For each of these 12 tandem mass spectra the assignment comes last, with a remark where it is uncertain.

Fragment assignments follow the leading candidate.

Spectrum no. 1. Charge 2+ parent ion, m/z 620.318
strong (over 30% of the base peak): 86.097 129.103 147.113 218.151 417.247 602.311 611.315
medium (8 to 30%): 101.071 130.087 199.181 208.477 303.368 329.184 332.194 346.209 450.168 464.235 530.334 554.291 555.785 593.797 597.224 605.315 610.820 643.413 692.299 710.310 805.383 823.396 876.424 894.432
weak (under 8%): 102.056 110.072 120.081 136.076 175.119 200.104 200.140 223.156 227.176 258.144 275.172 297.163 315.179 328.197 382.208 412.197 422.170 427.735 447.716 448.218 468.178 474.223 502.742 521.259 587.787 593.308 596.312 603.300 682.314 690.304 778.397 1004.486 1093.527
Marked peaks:
86.10 → L/I immonium
101.07 → Q immonium
102.06 → E immonium
129.10 → y1-H2O
130.09 → y1-NH3
147.11 → y1
199.18 → int(IL-CO)
200.10 → int(AQ)
200.14 → y2-H2O
218.15 → y2
227.18 → int(IL)
297.16 → b3-H2O
315.18 → b3
328.20 → y3-H2O
329.18 → y3-NH3
346.21 → y3
412.20 → b7^2
417.25 → y4
447.72 → b8^2
448.22 → b8^2 13C
450.17 → b4-H2O
468.18 → b4
502.74 → b9-H2O^2
530.33 → y5
597.22 → b5
611.32 → p-H2O^2
643.41 → y6
682.31 → a6
692.30 → b6-H2O
710.31 → b6
805.38 → b7-H2O
823.40 → b7
876.42 → b8-H2O
894.43 → b8
1004.49 → b9-H2O
1093.53 → b10
Peptide matches:
  ASREEILAQAK with an aluminium ion in place of three protons (+23.958 Da); the site is not settled, probability 0.90
Measured neutral mass: 1238.621 Da

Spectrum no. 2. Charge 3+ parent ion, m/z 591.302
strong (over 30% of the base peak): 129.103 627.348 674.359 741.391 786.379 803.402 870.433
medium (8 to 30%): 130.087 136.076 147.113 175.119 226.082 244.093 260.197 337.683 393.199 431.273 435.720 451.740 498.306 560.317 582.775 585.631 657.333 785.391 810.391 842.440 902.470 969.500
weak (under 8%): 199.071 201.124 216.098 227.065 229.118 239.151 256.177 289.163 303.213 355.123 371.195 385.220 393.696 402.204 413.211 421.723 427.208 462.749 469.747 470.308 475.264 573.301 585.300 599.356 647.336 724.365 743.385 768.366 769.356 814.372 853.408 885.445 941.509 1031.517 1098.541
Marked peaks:
175.12 → y1
201.12 → int(EV-CO)
216.10 → int(E[Carbamidomethyl]G-CO)
226.08 → int(E[Carbamidomethyl]G-H2O)
229.12 → int(EV)
239.15 → b2-NH3
244.09 → int(E[Carbamidomethyl]G)
256.18 → b2
303.21 → y2
337.68 → y5^2
371.20 → b6^2
385.22 → b3
393.20 → y6-H2O^2
402.20 → y6^2
427.21 → b7-NH3^2
431.27 → y3
435.72 → b7^2
451.74 → y7^2
470.31 → a4
498.31 → b4
560.32 → y4
585.30 → p-H2O^3
585.63 → p-NH3^3
657.33 → y5-NH3
674.36 → y5
724.37 → b6-NH3
741.39 → b6
785.39 → y6-H2O
786.38 → y6-NH3
803.40 → y6
842.44 → a7
853.41 → b7-NH3
870.43 → b7
885.45 → y7-NH3
902.47 → y7
941.51 → a8
969.50 → b8
1031.52 → y8
1098.54 → b9
Peptide matches:
  VRELE[Carbamidomethyl]GEVENEQKR, probability 0.40
  VRELEGE[Carbamidomethyl]VENEQKR, probability 0.10
Measured neutral mass: 1770.884 Da

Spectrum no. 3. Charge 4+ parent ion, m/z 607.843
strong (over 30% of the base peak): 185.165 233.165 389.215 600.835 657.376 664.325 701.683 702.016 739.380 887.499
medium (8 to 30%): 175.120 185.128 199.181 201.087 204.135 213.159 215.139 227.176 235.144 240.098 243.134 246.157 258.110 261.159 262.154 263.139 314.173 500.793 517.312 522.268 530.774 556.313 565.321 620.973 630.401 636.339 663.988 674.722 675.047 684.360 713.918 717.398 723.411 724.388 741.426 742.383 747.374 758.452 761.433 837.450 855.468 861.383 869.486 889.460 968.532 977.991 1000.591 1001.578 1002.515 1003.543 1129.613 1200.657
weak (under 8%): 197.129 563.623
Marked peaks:
185.13 → int(LA)
199.18 → int(IL-CO)
201.09 → int(AE)
204.14 → y2
215.14 → int(LE-CO)
227.18 → int(IL)
233.17 → a2
240.10 → int(EQ-H2O)
243.13 → int(LE)
258.11 → int(EQ)
261.16 → b2
314.17 → int(LAE)
389.22 → y4
500.79 → y9^2
517.31 → y5
556.31 → y10-H2O^2
565.32 → y10^2
600.84 → y11^2
630.40 → y6
657.38 → y12^2
713.92 → y13^2
723.41 → y19^3
741.43 → y7-NH3
758.45 → y7
869.49 → y8-H2O
887.50 → y8
1000.59 → y9
1002.52 → b8
1129.61 → y10
1200.66 → y11
Peptide matches:
  FLEQQN[Deamidated]KILLAELEQLKGQGK, probability 0.50
  FLEQQ[Deamidated]NKILLAELEQLKGQGK, probability 0.15
  FLEQ[Deamidated]QNKILLAELEQLKGQGK, probability 0.15
  FLEQQNKILLAELEQLKGQGK at M+1, probability 0.15
Measured neutral mass: 2427.343 Da

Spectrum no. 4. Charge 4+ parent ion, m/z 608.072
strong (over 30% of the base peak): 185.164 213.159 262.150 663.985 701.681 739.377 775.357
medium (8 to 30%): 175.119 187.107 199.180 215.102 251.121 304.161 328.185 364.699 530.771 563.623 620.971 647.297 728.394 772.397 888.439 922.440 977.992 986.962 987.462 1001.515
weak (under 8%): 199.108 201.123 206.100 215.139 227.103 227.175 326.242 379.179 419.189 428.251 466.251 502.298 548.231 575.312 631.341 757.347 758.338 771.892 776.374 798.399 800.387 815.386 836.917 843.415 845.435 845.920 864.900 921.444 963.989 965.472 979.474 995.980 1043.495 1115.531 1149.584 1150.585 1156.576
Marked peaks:
175.12 → y1
185.16 → a2
199.18 → int(II-CO)
213.16 → b2
227.18 → int(II)
262.15 → y2
326.24 → b3
466.25 → y8^2
530.77 → y9^2
563.62 → y14^3
575.31 → y5
620.97 → y16^3
663.99 → y17^3
701.68 → y18^3
739.38 → y19^3
772.40 → y20^3
922.44 → y16-NH3^2
986.96 → y17-NH3^2
987.46 → y17-NH3^2 13C
1149.58 → y20-NH3^2
Peptide matches:
  LVIIEGDLERTEERAELAESR at M+1, probability 0.40
Measured neutral mass: 2428.259 Da (M+1 peak)

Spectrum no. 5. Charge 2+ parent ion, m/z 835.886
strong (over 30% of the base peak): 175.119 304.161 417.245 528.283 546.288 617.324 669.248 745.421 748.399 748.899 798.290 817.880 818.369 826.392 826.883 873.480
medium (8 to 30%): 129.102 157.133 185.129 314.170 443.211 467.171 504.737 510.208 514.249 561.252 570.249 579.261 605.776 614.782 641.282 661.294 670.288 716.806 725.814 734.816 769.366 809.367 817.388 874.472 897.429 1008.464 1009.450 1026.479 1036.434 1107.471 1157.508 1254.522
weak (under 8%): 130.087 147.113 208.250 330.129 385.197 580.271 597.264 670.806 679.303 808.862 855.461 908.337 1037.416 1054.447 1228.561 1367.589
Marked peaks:
157.13 → a2
175.12 → y1
185.13 → b2
304.16 → y2
314.17 → b3
330.13 → int(EEA)
417.25 → y3
443.21 → b4
504.74 → y8-H2O^2
514.25 → b5
528.28 → y4-H2O
546.29 → y4
579.26 → y9^2
605.78 → y10-H2O^2
614.78 → y10^2
617.32 → y5
679.30 → y11^2
734.82 → y12-H2O^2
745.42 → y6
798.29 → b7
826.88 → p-H2O^2
855.46 → y7-H2O
873.48 → y7
908.34 → b8-H2O
1008.46 → y8-H2O
1009.45 → y8-NH3
1026.48 → y8
1036.43 → b9-H2O
1037.42 → b9-NH3
1054.45 → b9
1107.47 → b10-H2O
1157.51 → y9
1228.56 → y10
1254.52 → b11
Peptide matches:
  ALEEAMEQKAELER with an aluminium ion in place of three protons (+23.958 Da) (unlocalised), probability 0.90
Measured neutral mass: 1669.757 Da

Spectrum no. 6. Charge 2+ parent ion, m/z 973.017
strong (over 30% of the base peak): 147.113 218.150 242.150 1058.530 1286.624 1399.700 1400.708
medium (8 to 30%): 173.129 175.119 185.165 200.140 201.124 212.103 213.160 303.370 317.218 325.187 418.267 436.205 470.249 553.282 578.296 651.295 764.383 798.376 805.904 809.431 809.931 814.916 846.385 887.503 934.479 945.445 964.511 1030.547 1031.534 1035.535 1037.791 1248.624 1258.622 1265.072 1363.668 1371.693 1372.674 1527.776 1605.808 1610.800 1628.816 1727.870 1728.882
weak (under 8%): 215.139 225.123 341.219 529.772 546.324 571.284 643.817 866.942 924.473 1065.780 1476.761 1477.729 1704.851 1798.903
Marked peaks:
147.11 → y1
185.17 → a2
200.14 → y2-H2O
201.12 → y2-NH3
213.16 → b2
218.15 → y2
242.15 → int(LQ)
317.22 → y3
418.27 → y4
529.77 → b8^2
546.32 → y5
578.30 → b9^2
643.82 → b10^2
764.38 → b12^2
798.38 → b6
805.90 → b13-H2O^2
809.43 → y13^2
809.93 → y13^2 13C
814.92 → b13^2
866.94 → y14^2
887.50 → y8
945.45 → b7
964.51 → p-NH3^2
1058.53 → b8
1258.62 → a10
1286.62 → b10
1399.70 → b11
1400.71 → b11 13C
1527.78 → b12
1610.80 → b13-H2O
1628.82 → b13
1727.87 → b14
1728.88 → b14 13C
1798.90 → b15
Peptide matches:
  VLDFEH[Carbamidomethyl]FLPMLQTVAK, probability 0.50
  VLDFE[Carbamidomethyl]HFLPMLQTVAK, probability 0.25
Measured neutral mass: 1944.019 Da

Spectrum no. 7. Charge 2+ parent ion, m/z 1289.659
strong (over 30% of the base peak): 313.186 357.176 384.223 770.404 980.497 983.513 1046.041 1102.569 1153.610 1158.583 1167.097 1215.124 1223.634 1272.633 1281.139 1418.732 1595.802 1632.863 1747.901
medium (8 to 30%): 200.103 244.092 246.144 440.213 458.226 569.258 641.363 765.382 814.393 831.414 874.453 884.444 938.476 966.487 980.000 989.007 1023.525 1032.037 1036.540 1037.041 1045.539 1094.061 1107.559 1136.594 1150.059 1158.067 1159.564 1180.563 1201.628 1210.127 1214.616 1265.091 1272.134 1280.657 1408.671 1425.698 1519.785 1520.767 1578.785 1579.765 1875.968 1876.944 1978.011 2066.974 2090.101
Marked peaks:
200.10 → int(AQ)
244.09 → int(EN)
246.14 → y2
313.19 → b3
357.18 → y3-H2O
384.22 → b4
458.23 → int(AKEE)
641.36 → b6
770.40 → b7
814.39 → y7-NH3
831.41 → y7
874.45 → b16^2
884.44 → b8
938.48 → b17^2
966.49 → b9-NH3
980.00 → b18-H2O^2
980.50 → b18-NH3^2
983.51 → b9
989.01 → b18^2
1023.53 → b10-NH3
1036.54 → b19-H2O^2
1037.04 → b19-NH3^2
1045.54 → b19^2
1046.04 → b19^2 13C
1094.06 → b20-NH3^2
1102.57 → b20^2
1136.59 → b11-NH3
1153.61 → b11
1158.07 → b21-H2O^2
1158.58 → b21-NH3^2
1167.10 → b21^2
1214.62 → b22-H2O^2
1215.12 → b22-NH3^2
1223.63 → b22^2
1280.66 → p-H2O^2
1281.14 → p-NH3^2
1408.67 → y12-NH3
1418.73 → b13
1425.70 → y12
1519.79 → b14
1520.77 → y13-H2O
1578.79 → y14-NH3
1595.80 → y14
1632.86 → b15
1747.90 → b16
1875.97 → b17
2066.97 → y18
2090.10 → b19
Peptide matches:
  LAQAKEENVGLHQTLDQTLNELN, probability 0.99
Modifications: none
Theoretical neutral mass: 2577.3035 Da
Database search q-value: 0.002
Measured neutral mass: 2577.303 Da

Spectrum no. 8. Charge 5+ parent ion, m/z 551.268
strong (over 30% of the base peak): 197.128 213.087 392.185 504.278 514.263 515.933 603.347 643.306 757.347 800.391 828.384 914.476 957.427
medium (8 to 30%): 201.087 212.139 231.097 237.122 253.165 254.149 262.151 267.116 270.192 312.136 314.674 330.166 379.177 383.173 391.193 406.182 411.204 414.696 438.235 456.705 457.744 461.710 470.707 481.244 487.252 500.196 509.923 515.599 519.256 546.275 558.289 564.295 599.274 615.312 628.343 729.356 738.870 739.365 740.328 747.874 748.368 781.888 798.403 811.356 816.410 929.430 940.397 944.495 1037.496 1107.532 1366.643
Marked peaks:
253.17 → b2-NH3
254.15 → int(PVG)
270.19 → b2
379.18 → b6^2
406.18 → b7-NH3^2
414.70 → b7^2
470.71 → b8-NH3^2
514.26 → b4
615.31 → a5
643.31 → b5
729.36 → a6
740.33 → b6-NH3
757.35 → b6
800.39 → y14^2
811.36 → b7-NH3
828.38 → b7
929.43 → a8
940.40 → b8-NH3
957.43 → b8
Peptide matches:
  LREDENAEPVGTTYQK[Carbamidomethyl]TDAAVEMK, probability 0.15
  LREDENAEPVGTTYQKTDAAVEM[Carbamidomethyl]K, probability 0.10
  LREDENAEPVGTTYQKTDAAVE[Carbamidomethyl]MK, probability 0.05
Measured neutral mass: 2751.304 Da

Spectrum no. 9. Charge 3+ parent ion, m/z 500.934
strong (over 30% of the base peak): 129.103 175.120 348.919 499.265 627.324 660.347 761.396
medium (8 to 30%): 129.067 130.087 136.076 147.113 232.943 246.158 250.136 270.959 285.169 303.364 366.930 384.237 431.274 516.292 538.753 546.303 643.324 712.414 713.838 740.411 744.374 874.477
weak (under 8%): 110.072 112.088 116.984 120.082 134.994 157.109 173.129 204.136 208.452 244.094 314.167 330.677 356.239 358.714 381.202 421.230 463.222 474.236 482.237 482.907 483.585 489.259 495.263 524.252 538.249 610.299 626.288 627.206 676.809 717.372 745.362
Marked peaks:
112.09 → R-NH3 immonium
157.11 → y1-H2O
175.12 → y1
244.09 → int(DQ)
246.16 → y2
250.14 → b4^2
285.17 → b2
314.17 → b5^2
330.68 → y5^2
356.24 → a3
381.20 → y6^2
384.24 → b3
421.23 → b7^2
431.27 → y3
482.24 → b4-NH3
495.26 → p-NH3^3
499.27 → b4
546.30 → y4
610.30 → b5-NH3
627.32 → b5
643.32 → y5-NH3
660.35 → y5
712.41 → a6
740.41 → b6
744.37 → y6-NH3
761.40 → y6
874.48 → y7
Peptide matches:
  RQVDQLTNDK[Carbamidomethyl]AR, probability 0.75
Measured neutral mass: 1499.780 Da

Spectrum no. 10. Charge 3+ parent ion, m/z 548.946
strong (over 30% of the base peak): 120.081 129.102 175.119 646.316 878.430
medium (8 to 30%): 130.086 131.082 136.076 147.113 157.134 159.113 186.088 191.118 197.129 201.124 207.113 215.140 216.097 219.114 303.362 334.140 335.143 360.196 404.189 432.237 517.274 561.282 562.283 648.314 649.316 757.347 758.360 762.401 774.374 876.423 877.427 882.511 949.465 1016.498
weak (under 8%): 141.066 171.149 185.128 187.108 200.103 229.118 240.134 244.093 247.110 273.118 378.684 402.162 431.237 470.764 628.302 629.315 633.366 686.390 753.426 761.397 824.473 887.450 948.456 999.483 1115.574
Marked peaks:
131.08 → a1
175.12 → y1
273.12 → b2
378.68 → y6-H2O^2
402.16 → b3
404.19 → y3
517.27 → y4
628.30 → y5-H2O
646.32 → y5
757.35 → y6-NH3
758.36 → b6
774.37 → y6
887.45 → y7
999.48 → y8-NH3
1016.50 → y8
1115.57 → y9
Peptide matches:
  [Carbamidomethyl]-TNEKVELQELNDR, probability 0.65
  TNE[Carbamidomethyl]KVELQELNDR, probability 0.05
Measured neutral mass: 1643.816 Da

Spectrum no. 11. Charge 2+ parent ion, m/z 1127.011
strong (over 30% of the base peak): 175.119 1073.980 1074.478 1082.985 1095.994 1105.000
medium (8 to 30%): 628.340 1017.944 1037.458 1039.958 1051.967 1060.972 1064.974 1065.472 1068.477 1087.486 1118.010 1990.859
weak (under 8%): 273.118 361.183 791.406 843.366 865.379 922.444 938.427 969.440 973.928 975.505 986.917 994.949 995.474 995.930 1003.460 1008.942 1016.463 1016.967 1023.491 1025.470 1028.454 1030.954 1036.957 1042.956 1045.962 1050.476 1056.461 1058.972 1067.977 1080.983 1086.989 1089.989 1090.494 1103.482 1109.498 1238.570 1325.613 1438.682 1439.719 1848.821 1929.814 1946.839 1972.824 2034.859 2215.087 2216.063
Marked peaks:
175.12 → y1
273.12 → y2-NH3
361.18 → y3
628.34 → y6
791.41 → y7
922.44 → y8
1023.49 → y9
1118.01 → p-H2O^2
1238.57 → y12
1325.61 → y13
Peptide matches:
  DLYANTVLSGGTTMYPGIADR + a potassium ion in place of a proton (+37.956 Da) (site open), probability 0.40
Measured neutral mass: 2252.007 Da

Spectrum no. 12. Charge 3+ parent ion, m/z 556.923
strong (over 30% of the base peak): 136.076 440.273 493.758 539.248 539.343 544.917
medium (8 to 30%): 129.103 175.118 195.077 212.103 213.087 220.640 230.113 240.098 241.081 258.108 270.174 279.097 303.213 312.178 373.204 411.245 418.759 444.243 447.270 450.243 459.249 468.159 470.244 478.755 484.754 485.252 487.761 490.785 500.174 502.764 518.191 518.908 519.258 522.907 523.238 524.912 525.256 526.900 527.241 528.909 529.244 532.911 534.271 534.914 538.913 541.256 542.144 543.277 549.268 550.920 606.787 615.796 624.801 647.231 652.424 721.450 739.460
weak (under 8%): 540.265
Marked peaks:
129.10 → y1-H2O
136.08 → Y immonium
220.64 → y3^2
230.11 → a2
240.10 → b2-H2O
241.08 → b2-NH3
258.11 → b2
270.17 → y4^2
279.10 → int(YD)
303.21 → y2
418.76 → y7^2
440.27 → y3
447.27 → y8^2
490.79 → y9^2
518.19 → b4-H2O
539.34 → y4
550.92 → p-H2O^3
615.80 → y11-H2O^2
624.80 → y11^2
652.42 → y5
721.45 → y6-H2O
739.46 → y6
Peptide matches:
  QEYDESGPSIVHRK + an aluminium ion in place of three protons (+23.958 Da) (site open), probability 0.90
Measured neutral mass: 1667.747 Da

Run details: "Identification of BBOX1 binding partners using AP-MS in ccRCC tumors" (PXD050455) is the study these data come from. Sample: Homo sapiens. Recorded for this sample: material: cell-derived xenograft tumor; extract: HA-agarose immunoprecipitate, tryptic digest. The peptides result from digestion with trypsin. Run on Q Exactive HF, fragmented with HCD.